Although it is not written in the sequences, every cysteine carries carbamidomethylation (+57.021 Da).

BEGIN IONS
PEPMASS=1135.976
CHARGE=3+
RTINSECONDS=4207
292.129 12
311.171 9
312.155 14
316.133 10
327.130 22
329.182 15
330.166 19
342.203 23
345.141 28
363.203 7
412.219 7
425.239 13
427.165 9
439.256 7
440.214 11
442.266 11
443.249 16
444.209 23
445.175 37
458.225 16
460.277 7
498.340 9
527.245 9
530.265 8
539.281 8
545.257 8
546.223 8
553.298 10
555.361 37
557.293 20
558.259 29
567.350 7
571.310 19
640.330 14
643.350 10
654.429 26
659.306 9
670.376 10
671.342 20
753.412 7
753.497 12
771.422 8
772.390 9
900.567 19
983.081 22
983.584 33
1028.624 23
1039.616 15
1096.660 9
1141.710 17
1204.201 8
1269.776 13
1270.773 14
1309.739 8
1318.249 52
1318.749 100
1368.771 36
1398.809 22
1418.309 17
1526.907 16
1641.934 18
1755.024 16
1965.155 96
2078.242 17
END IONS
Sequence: IIDTQVTPMSEILPILDKEQIQFVVGPLIR [almost certain]
Chemical formula: C156H261N37O45S
Protein: Penicillin-binding protein activator LpoA (lpoA, B6ELI5)
Position in protein: 300-329
Neutral mass: 3404.906 Da
Peak identities:
498.340,y(4)
555.361,y(5)
654.429,y(6)
753.497,y(7)
900.567,y(8)
1028.624,y(9)
1141.710,y(10)
1269.776,y(11)
1398.809,y(12)
1526.907,y(13)
1641.934,y(14)
1755.024,y(15)
1965.155,y(17)
983.081,y(17)++
2078.242,y(18)
1039.616,y(18)++
1204.201,y(21)++
1318.249,y(23)++
1368.771,y(24)++
1418.309,y(25)++
342.203,b(3)
443.249,b(4)
571.310,b(5)
670.376,b(6)
771.422,b(7)
1309.739,y(23)-NH3++
425.239,b(4)-H2O
553.298,b(5)-H2O
753.412,b(7)-H2O
311.171,internal TQV-H2O
312.155,internal IDT-H2O
316.133,internal PMS
327.130,internal DTQ-H2O
329.182,internal TQV
330.166,internal IDT
345.141,internal DTQ
439.256,internal PILD
444.209,internal DTQV
445.175,internal PMSE
458.225,internal IDTQ
558.259,internal PMSEI
567.350,internal PILDK
671.342,internal PMSEIL
983.584,y(17)++ isotope
1270.773,y(11) isotope
1318.749,y(23)++ isotope

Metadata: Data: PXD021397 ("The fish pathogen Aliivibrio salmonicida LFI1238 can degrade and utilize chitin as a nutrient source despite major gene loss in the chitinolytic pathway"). Source species: Aliivibrio salmonicida LFI1238. Sample details: strain: LFI1238; medium: minimal medium with 1% beta-chitin as sole carbon source; time: mid-exponential phase. The digestion used trypsin. Instrument: Q Exactive; fragmentation: HCD.